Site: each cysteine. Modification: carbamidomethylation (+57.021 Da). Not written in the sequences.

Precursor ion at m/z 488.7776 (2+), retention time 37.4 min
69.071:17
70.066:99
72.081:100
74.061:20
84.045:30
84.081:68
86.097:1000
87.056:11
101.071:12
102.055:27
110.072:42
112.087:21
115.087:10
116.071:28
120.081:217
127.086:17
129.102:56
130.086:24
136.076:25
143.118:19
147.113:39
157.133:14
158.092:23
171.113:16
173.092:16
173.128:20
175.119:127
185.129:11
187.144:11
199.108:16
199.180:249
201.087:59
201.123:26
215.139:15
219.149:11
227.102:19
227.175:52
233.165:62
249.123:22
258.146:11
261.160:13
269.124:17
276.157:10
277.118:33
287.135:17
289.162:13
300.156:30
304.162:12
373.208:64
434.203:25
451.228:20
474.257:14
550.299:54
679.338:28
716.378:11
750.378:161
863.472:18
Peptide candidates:
#1 LIAEVFER, 99%
Modifications: none | Elemental formula: C45H73N11O13 | Calculated mass: 975.5389 Da | Bonds covered: 7 of 7 | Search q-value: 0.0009 | Neutral mass: 975.541 Da
Annotated peaks:
69.071:17 = ?
70.066:99 = ?
72.081:100 = Imm-V
74.061:20 = ?
84.045:30 = Imm-E-H2O
84.081:68 = ?
86.097:1000 = Imm-L/I
87.056:11 = ?
101.071:12 = ?
102.055:27 = Imm-E
110.072:42 = ?
112.087:21 = Imm-R-NH3
115.087:10 = ?
116.071:28 = ?
120.081:217 = Imm-F
127.086:17 = ?
129.102:56 = ?
130.086:24 = ?
136.076:25 = ?
143.118:19 = ?
147.113:39 = ?
157.133:14 = IA-CO internal
158.092:23 = y1-NH3
171.113:16 = ?
173.092:16 = AE-CO internal
173.128:20 = ?
175.119:127 = y1
185.129:11 = IA internal
187.144:11 = ?
199.108:16 = ?
199.180:249 = a2
201.087:59 = AE internal
201.123:26 = ?
215.139:15 = ?
219.149:11 = ?
227.102:19 = ?
227.175:52 = b2
233.165:62 = ?
249.123:22 = FE-CO internal
258.146:11 = ?
261.160:13 = ?
269.124:17 = ?
276.157:10 = ?
277.118:33 = FE internal
287.135:17 = y2-NH3
289.162:13 = ?
300.156:30 = AEV internal
304.162:12 = y2
373.208:64 = ?
434.203:25 = y3-NH3
451.228:20 = y3
474.257:14 = ?
550.299:54 = y4
679.338:28 = y5
716.378:11 = ?
750.378:161 = y6
863.472:18 = y7

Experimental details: The protease used was trypsin. For these spectra the fragmentation method was HCD.